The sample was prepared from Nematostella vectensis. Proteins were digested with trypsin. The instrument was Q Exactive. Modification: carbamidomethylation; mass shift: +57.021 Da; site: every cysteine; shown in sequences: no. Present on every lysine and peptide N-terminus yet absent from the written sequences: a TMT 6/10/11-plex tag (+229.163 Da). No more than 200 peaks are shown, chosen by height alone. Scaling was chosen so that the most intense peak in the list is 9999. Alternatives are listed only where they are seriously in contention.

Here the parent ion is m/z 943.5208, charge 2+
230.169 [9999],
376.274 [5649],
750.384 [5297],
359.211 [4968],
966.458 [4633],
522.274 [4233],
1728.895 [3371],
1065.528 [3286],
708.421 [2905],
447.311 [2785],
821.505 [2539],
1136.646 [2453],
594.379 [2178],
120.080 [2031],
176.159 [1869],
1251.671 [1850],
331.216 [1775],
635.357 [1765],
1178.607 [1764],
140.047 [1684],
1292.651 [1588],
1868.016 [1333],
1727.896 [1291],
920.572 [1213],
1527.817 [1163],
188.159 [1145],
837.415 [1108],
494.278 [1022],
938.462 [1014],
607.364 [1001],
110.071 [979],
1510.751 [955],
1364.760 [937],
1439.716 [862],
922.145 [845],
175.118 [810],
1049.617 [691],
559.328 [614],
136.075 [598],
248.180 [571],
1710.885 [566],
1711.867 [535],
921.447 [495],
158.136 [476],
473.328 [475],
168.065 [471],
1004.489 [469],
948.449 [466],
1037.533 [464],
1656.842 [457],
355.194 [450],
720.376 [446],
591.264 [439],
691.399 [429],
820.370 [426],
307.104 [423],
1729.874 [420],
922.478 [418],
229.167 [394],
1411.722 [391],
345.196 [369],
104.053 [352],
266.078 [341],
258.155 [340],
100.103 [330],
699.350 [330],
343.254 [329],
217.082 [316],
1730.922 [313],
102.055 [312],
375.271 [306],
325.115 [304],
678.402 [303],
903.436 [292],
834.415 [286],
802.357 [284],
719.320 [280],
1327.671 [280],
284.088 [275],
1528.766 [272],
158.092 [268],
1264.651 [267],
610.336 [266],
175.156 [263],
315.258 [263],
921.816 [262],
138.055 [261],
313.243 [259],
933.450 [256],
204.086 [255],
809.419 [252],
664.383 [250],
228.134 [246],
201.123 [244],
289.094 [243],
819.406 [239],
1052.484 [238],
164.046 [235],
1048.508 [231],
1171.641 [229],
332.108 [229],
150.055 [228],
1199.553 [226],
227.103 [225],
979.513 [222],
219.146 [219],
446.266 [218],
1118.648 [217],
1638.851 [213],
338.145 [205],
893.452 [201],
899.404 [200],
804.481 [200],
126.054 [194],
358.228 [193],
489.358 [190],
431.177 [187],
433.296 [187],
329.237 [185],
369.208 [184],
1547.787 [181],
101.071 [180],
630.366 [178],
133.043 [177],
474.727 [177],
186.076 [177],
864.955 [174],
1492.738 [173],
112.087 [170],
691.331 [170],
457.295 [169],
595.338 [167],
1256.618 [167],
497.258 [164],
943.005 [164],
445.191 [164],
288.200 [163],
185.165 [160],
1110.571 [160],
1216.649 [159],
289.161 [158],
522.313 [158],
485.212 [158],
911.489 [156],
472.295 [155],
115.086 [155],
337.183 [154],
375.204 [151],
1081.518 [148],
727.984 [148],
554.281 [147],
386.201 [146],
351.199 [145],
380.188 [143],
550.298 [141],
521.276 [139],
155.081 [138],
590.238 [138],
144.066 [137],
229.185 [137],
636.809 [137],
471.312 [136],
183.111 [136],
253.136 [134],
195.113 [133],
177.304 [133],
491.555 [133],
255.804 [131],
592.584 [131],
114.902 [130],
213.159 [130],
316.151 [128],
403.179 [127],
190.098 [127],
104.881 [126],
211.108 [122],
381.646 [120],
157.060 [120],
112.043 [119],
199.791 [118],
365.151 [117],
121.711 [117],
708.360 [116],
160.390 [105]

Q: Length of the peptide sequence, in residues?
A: The peptide has 12 residues.

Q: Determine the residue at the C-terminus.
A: K, lysine.

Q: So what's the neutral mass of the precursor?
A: That works out to 1885.027 Da: (m/z − 1.00728) × 2.

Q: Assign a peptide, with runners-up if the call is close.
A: EYIDSEVLNFAK
Assignment confidence: 99%
Alternative assignments: nothing close

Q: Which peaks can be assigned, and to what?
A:
mz,ion
230.17,cleaved tag
376.27,y1
750.38,b4
359.21,b1
966.46,b6
522.27,b2
1065.53,b7
708.42,y4
447.31,y2
821.51,y5
1136.65,y8
594.38,y3
120.08,imm F
1251.67,y9
331.22,a1
635.36,b3
1178.61,b8
1292.65,b9
920.57,y6
1527.82,y11
837.42,b5
494.28,a2
938.46,a6
607.36,a3
1510.75,b11
1364.76,y10
1439.72,b10
1049.62,y7
136.08,imm Y
948.45,b6-H2O
1037.53,a7
691.40,y4-NH3
1411.72,a10
217.08,int SE
102.06,imm E
1264.65,a9
809.42,a5
228.13,int LN
819.41,b5-H2O
332.11,int DSE
804.48,y5-NH3
431.18,int DSEV
1492.74,b11-H2O
445.19,int IDSE
185.17,int VL-CO
375.20,int LNF
213.16,int VL
316.15,int IDS

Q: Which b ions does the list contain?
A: b1, b2, b3, b4, b5, b6, b7, b8, b9, b10 and b11.

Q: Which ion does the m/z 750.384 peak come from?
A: mz=750.384; ion=b4; description=the first 4 residues (EYID), charge 1+

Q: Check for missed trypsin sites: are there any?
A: None were missed.